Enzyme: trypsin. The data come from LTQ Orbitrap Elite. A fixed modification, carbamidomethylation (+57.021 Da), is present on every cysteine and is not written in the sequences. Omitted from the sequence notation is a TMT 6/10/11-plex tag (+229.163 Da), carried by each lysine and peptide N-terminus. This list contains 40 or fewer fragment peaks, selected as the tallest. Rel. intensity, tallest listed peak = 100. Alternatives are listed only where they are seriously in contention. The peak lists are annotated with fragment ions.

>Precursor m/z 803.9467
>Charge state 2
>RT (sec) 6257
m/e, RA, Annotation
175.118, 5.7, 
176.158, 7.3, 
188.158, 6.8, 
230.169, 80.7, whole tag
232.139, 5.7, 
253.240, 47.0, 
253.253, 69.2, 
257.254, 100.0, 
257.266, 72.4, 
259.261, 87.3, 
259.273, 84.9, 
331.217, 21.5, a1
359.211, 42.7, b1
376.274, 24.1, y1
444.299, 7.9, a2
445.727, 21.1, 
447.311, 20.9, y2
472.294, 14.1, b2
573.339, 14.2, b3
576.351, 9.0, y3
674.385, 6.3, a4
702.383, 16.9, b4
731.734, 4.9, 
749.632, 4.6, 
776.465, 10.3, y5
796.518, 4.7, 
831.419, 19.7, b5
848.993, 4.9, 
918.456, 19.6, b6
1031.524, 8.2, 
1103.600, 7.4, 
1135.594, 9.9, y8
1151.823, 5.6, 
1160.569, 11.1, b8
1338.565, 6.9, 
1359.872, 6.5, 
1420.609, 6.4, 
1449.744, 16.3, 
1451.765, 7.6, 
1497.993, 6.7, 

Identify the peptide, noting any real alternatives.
{"ELTEESLEAK": "99%"}

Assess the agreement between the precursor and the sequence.
The m/z should be 803.9506 in theory, so the error is -4.9 ppm.

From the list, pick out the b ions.
b1, b2, b3, b4, b5, b6 and b8.